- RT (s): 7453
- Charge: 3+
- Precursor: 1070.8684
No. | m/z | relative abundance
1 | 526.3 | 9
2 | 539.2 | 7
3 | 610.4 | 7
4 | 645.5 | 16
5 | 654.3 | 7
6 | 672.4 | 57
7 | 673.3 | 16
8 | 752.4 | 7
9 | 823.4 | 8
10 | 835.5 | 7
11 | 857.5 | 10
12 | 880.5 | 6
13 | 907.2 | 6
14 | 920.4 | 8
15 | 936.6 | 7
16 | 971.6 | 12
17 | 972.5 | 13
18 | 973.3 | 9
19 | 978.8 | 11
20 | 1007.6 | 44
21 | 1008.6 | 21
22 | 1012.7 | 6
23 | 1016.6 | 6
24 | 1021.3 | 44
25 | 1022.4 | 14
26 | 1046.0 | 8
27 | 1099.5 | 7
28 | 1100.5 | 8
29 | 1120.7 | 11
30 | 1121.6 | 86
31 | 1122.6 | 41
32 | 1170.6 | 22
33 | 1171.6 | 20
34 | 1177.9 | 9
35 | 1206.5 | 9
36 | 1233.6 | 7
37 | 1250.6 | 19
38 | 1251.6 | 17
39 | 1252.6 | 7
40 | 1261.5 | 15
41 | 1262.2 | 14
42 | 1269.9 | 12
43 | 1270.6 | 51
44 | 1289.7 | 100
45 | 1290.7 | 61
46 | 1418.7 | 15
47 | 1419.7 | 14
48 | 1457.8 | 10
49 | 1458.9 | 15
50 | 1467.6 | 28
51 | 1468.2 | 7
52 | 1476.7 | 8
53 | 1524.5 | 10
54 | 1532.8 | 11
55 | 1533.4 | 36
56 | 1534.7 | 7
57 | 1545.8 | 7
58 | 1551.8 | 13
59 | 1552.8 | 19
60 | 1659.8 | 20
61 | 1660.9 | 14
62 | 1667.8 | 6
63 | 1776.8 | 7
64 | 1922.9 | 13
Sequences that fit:
1) (tmt)-YLQSNTANPAPASDPGQVAQNGQPDSIIQ [90%]
Chemical formula: C134[13C]4H217N38[15N]O49; Mass error: +1.3 ppm; Protein: Nuclear apoptosis-inducing factor 1 (NAIF1, Q69YI7); Protein positions: 299-327; Protein's organism: Homo sapiens; Order not shown by the fragments: Y1-N5, P9-A10, P11-A12, S13-D14, P15-V18, P24-I28
Matched peaks:
* 672.4 = y6
* 857.5 = y8 +GQ
* 1099.5 = y10 +QN
* 1170.6 = y11 +A
* 1551.8 = y15
* 835.5 = b5
* 936.6 = b6 +T
* 1007.6 = b7 +A
* 1121.6 = b8 +N
* 1289.7 = b10 +PA
* 645.5 = b10²⁺
* 1457.8 = b12 +PA
* 1659.8 = b14 +SD
* 1021.3 = b18²⁺
* 1120.7 = b20²⁺ +AQ
* 1177.9 = b21²⁺ +N
* 1206.5 = b22²⁺ +G
* 1532.8 = b28²⁺
* 654.3 = y6-H2O
* 1534.7 = y15-NH3
* 971.6 = y9 or b17²⁺
* 673.3 = y6+i
* 1008.6 = b7+i
* 1122.6 = b8+i
* 1171.6 = y11+i
* 1290.7 = b10+i
* 1660.9 = b14+i

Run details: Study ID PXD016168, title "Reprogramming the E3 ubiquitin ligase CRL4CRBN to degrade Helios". The sample derives from Homo sapiens. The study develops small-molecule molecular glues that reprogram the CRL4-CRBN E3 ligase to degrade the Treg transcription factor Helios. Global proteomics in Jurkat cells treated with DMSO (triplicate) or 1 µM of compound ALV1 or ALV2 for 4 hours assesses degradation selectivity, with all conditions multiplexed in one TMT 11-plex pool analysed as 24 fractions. Conditions of this sample: run type: fraction series; strain: Jurkat; material: cells; health: T-cell acute lymphoblastic leukemia cell line; time: 4 hours; tmt channels: vehicle (DMSO) x3, ALV1 1 µM, ALV2 1 µM; fraction: 7. enzyme=trypsin. Spectra from Orbitrap Fusion Lumos, fragmentation method CID. Low-resolution MS/MS; allow 0.5 m/z on fragment masses.